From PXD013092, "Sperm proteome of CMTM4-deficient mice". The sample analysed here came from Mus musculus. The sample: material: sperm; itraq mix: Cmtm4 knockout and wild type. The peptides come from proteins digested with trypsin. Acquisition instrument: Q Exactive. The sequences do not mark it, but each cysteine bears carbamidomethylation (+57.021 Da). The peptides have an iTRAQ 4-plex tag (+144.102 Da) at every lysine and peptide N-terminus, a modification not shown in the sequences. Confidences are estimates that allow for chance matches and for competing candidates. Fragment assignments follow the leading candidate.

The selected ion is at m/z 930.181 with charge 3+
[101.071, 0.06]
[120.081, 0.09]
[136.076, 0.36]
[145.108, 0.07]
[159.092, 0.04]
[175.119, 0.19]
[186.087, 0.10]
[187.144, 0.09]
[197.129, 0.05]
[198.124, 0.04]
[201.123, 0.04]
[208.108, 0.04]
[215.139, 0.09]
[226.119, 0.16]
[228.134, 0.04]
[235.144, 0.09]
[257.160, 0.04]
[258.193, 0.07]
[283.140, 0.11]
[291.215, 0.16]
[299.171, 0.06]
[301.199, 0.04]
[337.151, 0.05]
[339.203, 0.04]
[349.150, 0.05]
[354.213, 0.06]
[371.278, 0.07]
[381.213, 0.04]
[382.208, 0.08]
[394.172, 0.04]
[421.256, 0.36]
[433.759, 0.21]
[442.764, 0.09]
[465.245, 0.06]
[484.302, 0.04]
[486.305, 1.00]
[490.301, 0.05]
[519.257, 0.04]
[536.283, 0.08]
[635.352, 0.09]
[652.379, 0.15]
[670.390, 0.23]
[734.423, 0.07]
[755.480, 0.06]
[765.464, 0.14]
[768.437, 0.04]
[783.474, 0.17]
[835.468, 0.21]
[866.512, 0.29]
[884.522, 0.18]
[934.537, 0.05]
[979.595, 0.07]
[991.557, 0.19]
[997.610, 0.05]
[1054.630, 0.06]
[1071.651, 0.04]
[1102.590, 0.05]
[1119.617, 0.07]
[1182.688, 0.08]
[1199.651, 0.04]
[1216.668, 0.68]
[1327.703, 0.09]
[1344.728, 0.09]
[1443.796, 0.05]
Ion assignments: y1 +R (175.119); y3 +FV (421.256); y4 +D (536.283); y5 +V (635.352); y6 +V (734.423); y7 +T (835.468); y8 +V (934.537); y9 +G (991.557); y10 +Q (1119.617); y11 +P (1216.668); y12 +Q (1344.728); y13 +V (1443.796); b1 +L (258.193); b2 +L (371.278); b3 +D (486.305); b5 +PS (670.390); b6 +I (783.474); b7 +T (884.522); b8 +L (997.610); b9 +G (1054.630); b10 +Q (1182.688); y2-NH3 (257.160); y4-NH3 (519.257); y10-NH3 (1102.590); y11-NH3 (1199.651); y12-NH3 (1327.703); b5-H2O (652.379); b6-H2O (765.464); b7-H2O (866.512); b8-H2O (979.595); a6 (755.480); internal-GQ (186.087); internal-IT-CO (187.144); internal-IT-H2O (197.129); internal-QP-CO (198.124); internal-SI (201.123); internal-IT (215.139); internal-QP (226.119); internal-VQ (228.134); internal-PQG (283.140); internal-LGQ (299.171); internal-GQY (349.150); internal-PQGV (382.208); imm(Q) (101.071); imm(F) (120.081); imm(Y) (136.076); whole tag (145.108)
Ranking: {"LLDPSITLGQYVQPQGVTVVDFVR": "99%"}
Molecular formula: C125[13C]3H206N31[15N]O37; Bonds covered: 21 of 23; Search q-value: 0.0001; Protein: Elongation factor Ts, mitochondrial (Tsfm, Q9CZR8); Protein's organism: Mus musculus; Measured neutral mass: 2787.521 Da; Cleavage: one end was not made by the enzyme; Order not shown by the fragments: P4-S5, F22-V23